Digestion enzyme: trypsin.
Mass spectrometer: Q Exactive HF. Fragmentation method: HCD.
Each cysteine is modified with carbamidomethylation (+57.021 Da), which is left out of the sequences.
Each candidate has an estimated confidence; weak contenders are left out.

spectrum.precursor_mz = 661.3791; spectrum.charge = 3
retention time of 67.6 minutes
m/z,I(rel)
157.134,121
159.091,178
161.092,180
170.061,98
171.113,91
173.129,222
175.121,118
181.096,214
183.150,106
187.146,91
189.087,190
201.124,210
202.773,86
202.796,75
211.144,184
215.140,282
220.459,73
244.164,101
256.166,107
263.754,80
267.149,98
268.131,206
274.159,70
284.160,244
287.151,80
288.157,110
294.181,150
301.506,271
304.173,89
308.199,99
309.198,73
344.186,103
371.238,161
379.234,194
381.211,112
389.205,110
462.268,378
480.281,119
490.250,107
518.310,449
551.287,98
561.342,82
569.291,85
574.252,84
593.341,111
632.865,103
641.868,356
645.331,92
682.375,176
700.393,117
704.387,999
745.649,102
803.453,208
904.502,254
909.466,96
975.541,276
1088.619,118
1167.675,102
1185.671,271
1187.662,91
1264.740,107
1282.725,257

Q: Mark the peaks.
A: 215.140 -> y2 +PV, 371.238 -> y3 +R, 518.310 -> y4 +F, 704.387 -> y5 +W, 803.453 -> y6 +V, 904.502 -> y7 +T, 975.541 -> y8 +A, 1088.619 -> y9 +L, 1185.671 -> y10 +P, 593.341 -> y10++, 1282.725 -> y11 +P, 641.868 -> y11++, 189.087 -> b2 +TS, 389.205 -> b4 +IS, 700.393 -> b7 +PTL, 344.186 -> y5-NH3++, 1167.675 -> y10-H2O, 1264.740 -> y11-H2O, 632.865 -> y11-H2O++, 284.160 -> b3-H2O, 569.291 -> b6-H2O, 682.375 -> b7-H2O, 161.092 -> a2, 173.129 -> internal SI-CO, 183.150 -> internal LP-CO, 201.124 -> internal SI, 211.144 -> internal LP, 288.157 -> internal SIS, 308.199 -> internal LPP, 379.234 -> internal PPLA, 480.281 -> internal PPLAT, 159.091 -> immonium W

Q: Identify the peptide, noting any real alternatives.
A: TSISPTLPPLATVWFRPV, probability 99%